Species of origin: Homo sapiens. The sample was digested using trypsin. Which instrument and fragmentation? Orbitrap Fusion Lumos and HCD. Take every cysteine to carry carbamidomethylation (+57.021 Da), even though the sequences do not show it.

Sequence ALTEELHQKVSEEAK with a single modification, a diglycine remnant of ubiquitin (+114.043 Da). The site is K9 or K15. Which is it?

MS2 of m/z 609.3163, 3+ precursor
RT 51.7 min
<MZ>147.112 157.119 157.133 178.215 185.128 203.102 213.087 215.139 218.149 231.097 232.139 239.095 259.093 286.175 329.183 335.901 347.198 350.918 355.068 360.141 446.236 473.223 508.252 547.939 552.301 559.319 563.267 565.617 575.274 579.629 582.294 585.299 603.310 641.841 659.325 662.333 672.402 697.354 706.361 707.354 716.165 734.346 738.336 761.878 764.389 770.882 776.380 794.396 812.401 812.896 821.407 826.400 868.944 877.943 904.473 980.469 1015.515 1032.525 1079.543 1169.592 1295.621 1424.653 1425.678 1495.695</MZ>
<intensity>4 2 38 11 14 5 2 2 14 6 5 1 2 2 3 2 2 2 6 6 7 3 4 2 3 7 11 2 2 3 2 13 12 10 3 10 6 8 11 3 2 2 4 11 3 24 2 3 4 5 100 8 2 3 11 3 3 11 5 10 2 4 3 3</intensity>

Result: site K9, ALTEELHQK[GG]VSEEAK. On the basis of y2 at 218.149, y5 at 563.267 and y6 at 662.333, the site that fits is K9, not K15.

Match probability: 0.99
Fragment ions: 147.112 is y1, 157.133 is a2, 185.128 is b2, 203.102 is internal-TE-CO, 213.087 is internal-TE-H2O, 215.139 is internal-LT, 218.149 is y2, 231.097 is internal-TE, 259.093 is internal-EE, 286.175 is b3, 329.183 is y3-H2O, 360.141 is internal-TEE, 473.223 is internal-LTEE, 508.252 is y8-NH3 2+, 547.939 is y13 3+, 563.267 is y5, 585.299 is y9 2+, 603.310 is precursor-H2O 3+, 641.841 is y10 2+, 662.333 is y6, 697.354 is y11-H2O 2+, 706.361 is y11 2+, 761.878 is y12-H2O 2+, 770.882 is y12 2+, 776.380 is b7-H2O, 794.396 is b7, 812.401 is y13-H2O 2+, 812.896 is y13-NH3 2+, 821.407 is y13 2+, 868.944 is y14-H2O 2+, 877.943 is y14 2+, 904.473 is y7, 1015.515 is y8-NH3, 1032.525 is y8, 1169.592 is y9